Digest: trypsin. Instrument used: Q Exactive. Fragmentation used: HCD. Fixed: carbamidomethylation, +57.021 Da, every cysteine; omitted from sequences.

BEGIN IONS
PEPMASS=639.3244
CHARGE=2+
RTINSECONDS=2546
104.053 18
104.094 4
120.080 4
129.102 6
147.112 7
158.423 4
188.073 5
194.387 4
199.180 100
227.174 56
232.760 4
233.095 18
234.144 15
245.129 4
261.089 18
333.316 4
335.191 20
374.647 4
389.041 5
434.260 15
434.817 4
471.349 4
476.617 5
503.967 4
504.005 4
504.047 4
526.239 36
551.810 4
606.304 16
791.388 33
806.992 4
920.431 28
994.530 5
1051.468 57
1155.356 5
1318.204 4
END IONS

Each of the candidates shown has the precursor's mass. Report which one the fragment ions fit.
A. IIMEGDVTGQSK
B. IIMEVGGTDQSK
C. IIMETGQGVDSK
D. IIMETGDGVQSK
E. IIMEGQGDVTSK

IIMEGQGDVTSK (E).

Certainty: 0.99
Peak annotations: y1 147.112, y2 234.144, y3 335.191, y4 434.260, y6 606.304, y8 791.388, y9 920.431, y10 1051.468, y10^2 526.239, b2 227.174, y1-H2O 129.102, a2 199.180, ME-CO internal 233.095, IM internal 245.129, ME internal 261.089, Imm-M 104.053